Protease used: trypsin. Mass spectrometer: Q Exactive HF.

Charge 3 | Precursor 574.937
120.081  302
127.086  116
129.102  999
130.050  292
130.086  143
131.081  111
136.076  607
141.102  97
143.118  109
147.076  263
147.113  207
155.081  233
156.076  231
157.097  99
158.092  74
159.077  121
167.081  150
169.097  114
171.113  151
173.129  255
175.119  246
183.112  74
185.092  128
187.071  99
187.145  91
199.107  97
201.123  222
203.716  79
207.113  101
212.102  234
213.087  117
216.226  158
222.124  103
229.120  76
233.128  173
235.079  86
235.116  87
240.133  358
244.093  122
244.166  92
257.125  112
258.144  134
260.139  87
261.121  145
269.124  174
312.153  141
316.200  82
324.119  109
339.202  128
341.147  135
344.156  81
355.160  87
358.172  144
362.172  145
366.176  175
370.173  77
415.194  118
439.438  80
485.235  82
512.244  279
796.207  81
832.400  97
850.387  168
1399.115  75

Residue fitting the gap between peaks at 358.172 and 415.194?
With a residue mass of 57.021, glycine (G) matches the gap of 57.022.

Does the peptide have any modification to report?
No modification to report.

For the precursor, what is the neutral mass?
Take the m/z, subtract 1.00728, multiply what remains by 3, and you get 1721.789 Da.

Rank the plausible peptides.
EKVEYSNPYTPGPNQ
Chance of being right: 0.99

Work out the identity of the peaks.
147.076 -> y1 | 261.121 -> y2 | 358.172 -> y3 | 415.194 -> y4 | 512.244 -> y5 | 258.144 -> b2 | 850.387 -> b7 | 130.050 -> y1-NH3 | 244.093 -> y2-NH3 | 341.147 -> y3-NH3 | 240.133 -> b2-H2O | 339.202 -> b3-H2O | 235.116 -> b4-NH3 2+ | 269.124 -> GPN internal | 362.172 -> PYT internal | 366.176 -> PGPN internal | 136.076 -> Imm-Y

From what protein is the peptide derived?
Conidial surface nicotinamide adenine dinucleotide glycohydrolase nadA (nadA, Q4WL81, Aspergillus fumigatus), residues 220 to 234 (other genes whose proteins hold it: 4).

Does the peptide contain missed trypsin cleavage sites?
Total missed: 1 (after K2).

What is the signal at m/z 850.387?
You are looking at b7 at m/z 850.387, which corresponds to the first 7 residues (EKVEYSN), charge 1+.